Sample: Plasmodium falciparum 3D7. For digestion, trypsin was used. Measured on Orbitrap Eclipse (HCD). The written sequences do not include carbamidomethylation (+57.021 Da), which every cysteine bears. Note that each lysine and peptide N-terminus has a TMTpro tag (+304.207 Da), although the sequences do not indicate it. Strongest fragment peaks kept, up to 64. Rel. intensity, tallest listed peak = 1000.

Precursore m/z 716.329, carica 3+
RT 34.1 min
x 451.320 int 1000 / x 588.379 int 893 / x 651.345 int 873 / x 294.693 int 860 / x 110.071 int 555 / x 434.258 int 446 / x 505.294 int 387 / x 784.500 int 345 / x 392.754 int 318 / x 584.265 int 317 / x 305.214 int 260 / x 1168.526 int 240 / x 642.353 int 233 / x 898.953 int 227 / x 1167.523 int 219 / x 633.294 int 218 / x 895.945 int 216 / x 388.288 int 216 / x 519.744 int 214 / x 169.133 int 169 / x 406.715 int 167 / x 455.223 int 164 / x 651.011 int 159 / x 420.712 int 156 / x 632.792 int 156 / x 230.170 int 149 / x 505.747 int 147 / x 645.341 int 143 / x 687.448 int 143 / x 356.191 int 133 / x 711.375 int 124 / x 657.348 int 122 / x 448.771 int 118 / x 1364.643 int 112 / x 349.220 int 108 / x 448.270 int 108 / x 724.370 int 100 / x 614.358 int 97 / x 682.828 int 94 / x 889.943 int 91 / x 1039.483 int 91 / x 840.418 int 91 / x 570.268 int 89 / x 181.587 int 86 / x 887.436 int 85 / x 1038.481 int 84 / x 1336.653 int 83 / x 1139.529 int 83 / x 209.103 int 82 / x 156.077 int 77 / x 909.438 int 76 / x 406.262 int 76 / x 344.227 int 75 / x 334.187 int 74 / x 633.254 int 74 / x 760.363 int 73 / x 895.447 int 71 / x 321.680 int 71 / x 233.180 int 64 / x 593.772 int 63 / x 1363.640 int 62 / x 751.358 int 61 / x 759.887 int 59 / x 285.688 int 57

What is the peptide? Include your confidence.
1) EAHS(ph)ES(ph)EEPVHK (prob. 99%)

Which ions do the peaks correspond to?
m/z 110.07: imm H
m/z 209.10: internal-AH
m/z 294.69: y2^2+
m/z 305.21: whole tag
m/z 321.68: b3^2+
m/z 334.19: internal-PVH
m/z 344.23: y3^2+
m/z 356.19: b4-98^2+
m/z 392.75: y4^2+
m/z 406.26: a1
m/z 420.71: b5-98^2+
m/z 434.26: b1
m/z 448.27: y5-18^2+
m/z 448.77: y5-18^2+ M+1
m/z 451.32: y1
m/z 505.29: b2
m/z 588.38: y2
m/z 614.36: a3
m/z 633.25: b8-98^2+
m/z 642.35: b3
m/z 687.45: y3
m/z 711.38: b4-98
m/z 784.50: y4
m/z 840.42: b5-98

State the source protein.
Transformer-2 protein homolog beta, putative (PF3D7_1002400.1, Q8IK12), residues 5 to 16; it is shared, with other genes numbering 1.

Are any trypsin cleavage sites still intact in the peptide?
Count: 0.

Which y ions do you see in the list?
y1, y2, y3 and y4.